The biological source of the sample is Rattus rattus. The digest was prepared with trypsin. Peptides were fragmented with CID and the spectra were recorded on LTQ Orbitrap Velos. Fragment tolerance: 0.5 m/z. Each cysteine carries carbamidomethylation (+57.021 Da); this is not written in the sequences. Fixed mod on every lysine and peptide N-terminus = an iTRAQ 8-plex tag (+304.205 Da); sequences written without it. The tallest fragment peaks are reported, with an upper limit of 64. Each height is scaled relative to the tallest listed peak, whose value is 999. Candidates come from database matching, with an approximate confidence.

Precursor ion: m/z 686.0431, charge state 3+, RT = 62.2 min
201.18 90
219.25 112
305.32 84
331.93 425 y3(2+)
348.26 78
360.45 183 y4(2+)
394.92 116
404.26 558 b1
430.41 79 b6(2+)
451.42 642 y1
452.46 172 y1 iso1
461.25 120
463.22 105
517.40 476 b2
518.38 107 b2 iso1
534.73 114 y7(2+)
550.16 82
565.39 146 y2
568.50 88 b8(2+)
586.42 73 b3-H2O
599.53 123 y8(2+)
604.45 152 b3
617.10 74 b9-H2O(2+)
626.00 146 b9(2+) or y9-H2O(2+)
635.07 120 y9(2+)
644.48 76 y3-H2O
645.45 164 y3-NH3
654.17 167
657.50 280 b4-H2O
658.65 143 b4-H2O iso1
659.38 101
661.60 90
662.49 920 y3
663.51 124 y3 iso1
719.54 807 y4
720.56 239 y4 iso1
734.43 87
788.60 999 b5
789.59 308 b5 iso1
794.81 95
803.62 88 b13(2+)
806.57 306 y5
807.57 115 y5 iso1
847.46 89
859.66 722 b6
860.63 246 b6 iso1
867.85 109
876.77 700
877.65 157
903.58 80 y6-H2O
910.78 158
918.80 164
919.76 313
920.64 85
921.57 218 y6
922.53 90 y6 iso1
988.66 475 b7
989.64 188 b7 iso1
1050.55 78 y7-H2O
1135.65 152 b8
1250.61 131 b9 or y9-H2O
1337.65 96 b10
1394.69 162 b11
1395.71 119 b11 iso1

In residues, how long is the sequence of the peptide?
The peptide has 14 residues.

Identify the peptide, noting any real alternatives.
- VISALAEM(ox)DSGPNK (high, 99%)

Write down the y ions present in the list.
y1, y2, y3, y4, y5, y6, y7, y8 and y9.

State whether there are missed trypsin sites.
Missed sites: 0.